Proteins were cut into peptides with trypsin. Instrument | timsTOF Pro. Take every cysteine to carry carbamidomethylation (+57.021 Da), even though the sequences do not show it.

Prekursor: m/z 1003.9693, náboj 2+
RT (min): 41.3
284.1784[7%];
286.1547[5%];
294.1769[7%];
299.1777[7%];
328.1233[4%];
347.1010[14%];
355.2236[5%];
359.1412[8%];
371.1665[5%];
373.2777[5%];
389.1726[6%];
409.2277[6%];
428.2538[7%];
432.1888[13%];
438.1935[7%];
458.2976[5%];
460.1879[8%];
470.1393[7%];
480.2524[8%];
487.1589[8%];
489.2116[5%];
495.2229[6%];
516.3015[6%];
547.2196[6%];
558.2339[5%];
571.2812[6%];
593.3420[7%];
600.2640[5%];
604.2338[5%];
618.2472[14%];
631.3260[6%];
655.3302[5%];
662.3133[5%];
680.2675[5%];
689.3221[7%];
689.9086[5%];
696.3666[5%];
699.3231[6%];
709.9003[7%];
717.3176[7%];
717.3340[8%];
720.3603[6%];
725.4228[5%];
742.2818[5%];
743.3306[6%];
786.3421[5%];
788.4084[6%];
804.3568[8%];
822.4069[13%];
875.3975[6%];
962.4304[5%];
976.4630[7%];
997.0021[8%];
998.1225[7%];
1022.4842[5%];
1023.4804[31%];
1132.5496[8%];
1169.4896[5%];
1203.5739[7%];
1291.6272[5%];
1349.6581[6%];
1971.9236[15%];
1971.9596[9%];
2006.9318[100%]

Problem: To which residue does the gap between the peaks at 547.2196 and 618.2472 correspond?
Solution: Observed difference: 71.0276. Matching residue: alanine (A). Residue mass: 71.0371.

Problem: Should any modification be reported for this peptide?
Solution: No modifications to list.

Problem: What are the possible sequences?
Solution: CEGLSAVSAFYGGDIAAYR, 99%

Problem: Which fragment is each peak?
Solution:
b3	347.1010
a4	432.1888
b4	460.1879
y4	480.2524
b5	547.2196
y5	593.3420
b6	618.2472
b7-H2O	699.3231
b7	717.3176
b8-H2O	786.3421
b8	804.3568
y8	822.4069
b9	875.3975
y10	1132.5496
y11	1203.5739
parent	2006.9318